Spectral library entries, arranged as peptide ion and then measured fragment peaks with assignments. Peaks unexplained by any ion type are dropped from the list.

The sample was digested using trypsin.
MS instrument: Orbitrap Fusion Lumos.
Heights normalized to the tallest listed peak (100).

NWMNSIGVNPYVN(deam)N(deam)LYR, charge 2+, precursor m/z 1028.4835
159.091=19.7 "imm W"
171.113=7.8 "int. IG"
173.128=36.0 "int. SI-CO"
175.118=25.8 "y1+"
201.123=28.4 "int. SI"
229.119=8.3 "int. N(deam)L"
273.134=39.5 "a2+"
301.130=32.1 "b2+"
432.169=20.2 "b3+"
451.265=33.3 "y3+"
566.293=30.1 "y4+"
590.245=7.9 "int. PYVN(deam)N(deam)"
681.317=17.3 "y5+"
1040.504=64.5 "y8+"
1154.546=49.9 "y9+"
1253.614=20.1 "y10+"
1310.635=100.0 "y11+"
1423.720=23.5 "y12+"
1510.741=16.0 "y13+"
1607.771=9.0 "y14-NH3+"
1624.794=24.7 "y14+"
1755.833=13.9 "y15+"
Estimated confidence: very high, 99%

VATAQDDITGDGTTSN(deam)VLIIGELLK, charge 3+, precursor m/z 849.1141
171.113=39.8 "b2+"
173.092=19.5 "int. AT"
187.071=14.0 "int. GE"
199.180=25.0 "int. LI-CO"
200.103=11.9 "int. AQ"
201.123=23.9 "int. DI-CO"
227.175=18.9 "int. LI"
229.118=13.6 "int. DI"
244.093=18.0 "int. QD"
254.150=32.3 "b3-H2O+"
256.093=14.4 "int. TGD-H2O"
260.197=33.9 "y2+"
272.161=32.4 "b3+"
274.103=14.6 "int. TGD"
286.105=22.7 "int. TSN(deam)-H2O"
300.156=51.1 "int. IGE"
302.133=11.8 "int. SN(deam)V"
304.114=13.9 "int. TSN(deam)"
325.187=34.6 "b4-H2O+"
372.186=14.0 "int. ATAQ"
373.281=36.2 "y3+"
413.239=54.4 "int. IIGE"
559.345=82.1 "y5+"
672.430=100.0 "y6+"
683.299=12.8 "b7-H2O+"
701.312=25.1 "b7+"
785.515=87.7 "y7+"
796.384=23.7 "b8-H2O+"
814.394=30.1 "b8+"
898.598=93.4 "y8+"
915.444=14.0 "b9+"
997.664=34.5 "y9+"
1112.694=30.3 "y10+"
1199.728=46.2 "y11+"
1300.781=20.2 "y12+"
1548.673=14.4 "b16+"
Estimated confidence: very high, 99%

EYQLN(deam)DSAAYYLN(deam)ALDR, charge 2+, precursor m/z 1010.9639
175.118=57.3 "y1+"
201.123=4.9 "int. LN(deam)-CO"
214.155=9.3 "int. QL-CO"
229.118=5.2 "int. LN(deam)"
230.113=5.2 "int. SAA"
231.060=4.9 "int. N(deam)D"
242.150=8.4 "int. QL"
265.118=33.3 "a2+"
273.119=5.2 "y2-NH3+"
275.102=36.5 "b2-H2O+"
290.145=12.0 "y2+"
292.129=25.3 "int. YQ"
293.113=12.8 "b2+"
357.176=7.9 "int. QLN(deam)"
403.161=63.6 "b3-H2O+"
421.170=25.8 "b3+"
472.205=4.9 "int. QLN(deam)D"
474.266=79.5 "y4+"
516.244=8.7 "b4-H2O+"
589.292=28.0 "y5+"
702.376=28.4 "y6+"
833.327=4.9 "b7-H2O+"
865.437=54.0 "y7+"
1028.502=69.0 "y8+"
1099.539=78.7 "y9+"
1170.577=52.0 "y10+"
1257.607=67.5 "y11+"
1372.632=55.9 "y12+"
1469.657=4.9 "y13-H2O+"
1487.660=100.0 "y13+"
1582.722=7.8 "y14-H2O+"
1600.738=60.2 "y14+"
1728.814=5.1 "y15+"
Estimated confidence: very high, 99%

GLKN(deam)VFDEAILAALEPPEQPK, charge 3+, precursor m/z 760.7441
157.133=7.2 "int. AI-CO"
185.127=8.3 "int. AI"
201.087=2.8 "int. EA"
209.093=2.8 "int. EP-H2O"
215.138=5.0 "int. LE-CO"
226.117=6.1 "int. QP"
227.104=3.8 "int. EP"
227.175=4.5 "int. IL"
243.133=2.8 "int. LE"
244.166=4.2 "y2+"
245.075=2.7 "int. DE"
256.166=4.7 "int. LAA"
263.102=3.6 "int. FD"
314.172=3.8 "int. EAI"
324.156=8.9 "int. EPP"
348.190=9.0 "y6++"
354.213=3.2 "y3-H2O+"
355.158=3.7 "int. PEQ"
357.214=2.8 "int. LKN(deam)"
372.224=16.7 "y3+"
452.212=7.9 "int. PPEQ"
488.243=5.3 "b9++"
513.301=6.2 "b5+"
544.785=4.8 "b10++"
598.317=11.3 "y5+"
677.362=7.7 "y6-H2O+"
695.372=100.0 "y6+"
775.401=4.6 "b7+"
806.403=10.8 "y7-H2O+"
824.415=10.4 "y7+"
904.435=7.1 "b8+"
937.501=11.9 "y8+"
975.478=29.1 "b9+"
1008.534=11.3 "y9+"
1070.550=3.3 "b10-H2O+"
1079.571=11.0 "y10+"
1088.563=23.5 "b10+"
1192.654=5.2 "y11+"
1201.643=3.2 "b11+"
1272.684=3.3 "b12+"
1343.722=5.1 "b13+"
Estimated confidence: high, 95%